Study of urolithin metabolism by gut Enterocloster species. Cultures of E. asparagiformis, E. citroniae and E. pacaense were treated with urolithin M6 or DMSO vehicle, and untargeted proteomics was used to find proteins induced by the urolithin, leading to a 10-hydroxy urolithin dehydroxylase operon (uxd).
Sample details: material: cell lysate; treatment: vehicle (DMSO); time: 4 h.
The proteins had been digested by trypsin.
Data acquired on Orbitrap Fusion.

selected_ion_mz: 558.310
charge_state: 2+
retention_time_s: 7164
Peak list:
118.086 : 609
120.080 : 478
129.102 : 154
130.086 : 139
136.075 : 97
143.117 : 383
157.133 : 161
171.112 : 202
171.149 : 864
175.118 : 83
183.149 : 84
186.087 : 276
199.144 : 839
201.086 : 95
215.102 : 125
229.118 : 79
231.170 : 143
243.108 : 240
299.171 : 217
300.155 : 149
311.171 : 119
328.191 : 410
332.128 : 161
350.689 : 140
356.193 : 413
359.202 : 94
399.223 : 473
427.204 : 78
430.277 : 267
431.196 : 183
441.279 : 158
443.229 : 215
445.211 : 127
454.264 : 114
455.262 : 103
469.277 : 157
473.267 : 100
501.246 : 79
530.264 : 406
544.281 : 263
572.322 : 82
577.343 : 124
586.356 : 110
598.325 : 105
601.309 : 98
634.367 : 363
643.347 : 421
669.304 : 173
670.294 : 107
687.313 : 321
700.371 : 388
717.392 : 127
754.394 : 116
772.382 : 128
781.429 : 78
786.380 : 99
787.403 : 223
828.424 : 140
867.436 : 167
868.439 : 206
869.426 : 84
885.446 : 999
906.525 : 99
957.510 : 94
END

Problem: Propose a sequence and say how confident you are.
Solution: VVEAMLGQGIV
How sure: very high

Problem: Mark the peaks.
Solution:
885.446,b9
171.149,a2
199.144,b2
118.086,y1
399.223,b4
643.347,b6
356.193,internal LGQG
328.191,b3
530.264,b5
700.371,b7
143.117,internal LG-CO
186.087,internal GQ
243.108,internal GQG
299.171,internal LGQ
171.112,internal LG
431.196,internal VEAM
867.436,b9-H2O
332.128,internal EAM
300.155,internal VEA
231.170,y2
828.424,b8
445.211,internal EAML
717.392,y7
586.356,y6
473.267,y5
201.086,internal EA
229.118,internal VE

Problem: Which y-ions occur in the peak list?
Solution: y1, y2, y5, y6 and y7.